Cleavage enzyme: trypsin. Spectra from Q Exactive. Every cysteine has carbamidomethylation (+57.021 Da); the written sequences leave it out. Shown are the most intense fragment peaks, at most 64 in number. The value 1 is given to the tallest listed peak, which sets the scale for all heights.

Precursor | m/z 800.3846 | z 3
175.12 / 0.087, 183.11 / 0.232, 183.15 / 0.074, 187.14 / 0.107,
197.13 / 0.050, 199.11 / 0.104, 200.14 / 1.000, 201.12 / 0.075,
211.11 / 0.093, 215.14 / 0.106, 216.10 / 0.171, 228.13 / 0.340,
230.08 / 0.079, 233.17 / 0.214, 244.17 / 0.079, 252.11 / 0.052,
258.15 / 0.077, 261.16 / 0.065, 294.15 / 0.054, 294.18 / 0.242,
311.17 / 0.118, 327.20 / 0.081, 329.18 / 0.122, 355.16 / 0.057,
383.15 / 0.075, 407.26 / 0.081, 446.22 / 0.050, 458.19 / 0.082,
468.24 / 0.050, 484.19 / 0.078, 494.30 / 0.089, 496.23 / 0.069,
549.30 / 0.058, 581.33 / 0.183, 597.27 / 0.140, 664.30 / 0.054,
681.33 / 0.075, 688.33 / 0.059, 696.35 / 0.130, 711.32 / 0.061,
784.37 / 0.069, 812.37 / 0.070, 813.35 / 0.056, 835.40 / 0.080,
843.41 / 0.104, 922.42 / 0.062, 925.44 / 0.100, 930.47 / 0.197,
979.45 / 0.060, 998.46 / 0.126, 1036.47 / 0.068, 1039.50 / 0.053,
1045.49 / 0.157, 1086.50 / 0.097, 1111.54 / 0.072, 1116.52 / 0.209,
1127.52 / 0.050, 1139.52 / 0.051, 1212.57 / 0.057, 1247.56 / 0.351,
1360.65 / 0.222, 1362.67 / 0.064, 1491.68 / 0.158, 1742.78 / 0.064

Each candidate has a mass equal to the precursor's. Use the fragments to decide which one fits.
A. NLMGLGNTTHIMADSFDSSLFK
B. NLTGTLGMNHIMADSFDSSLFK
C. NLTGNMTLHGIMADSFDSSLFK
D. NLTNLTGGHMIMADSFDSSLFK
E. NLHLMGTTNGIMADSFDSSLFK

Pick D, NLTNLTGGHMIMADSFDSSLFK.

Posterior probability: 99%
Peak annotations: 183.11 -> internal-SL-H2O, 187.14 -> internal-LT-CO, 197.13 -> internal-LT-H2O, 200.14 -> a2, 201.12 -> internal-SL, 211.11 -> b2-NH3, 215.14 -> internal-LT, 216.10 -> internal-TN, 228.13 -> b2, 233.17 -> internal-LF-CO, 252.11 -> internal-GGH, 261.16 -> internal-LF, 294.18 -> y2, 311.17 -> b3-H2O, 329.18 -> b3, 383.15 -> internal-GGHM, 407.26 -> y3, 446.22 -> b9-NH3++, 494.30 -> y4, 581.33 -> y5, 696.35 -> y6, 843.41 -> y7, 922.42 -> y17++, 930.47 -> y8, 1039.50 -> b10, 1045.49 -> y9, 1086.50 -> y20++, 1116.52 -> y10, 1247.56 -> y11, 1360.65 -> y12, 1491.68 -> y13, 1742.78 -> y16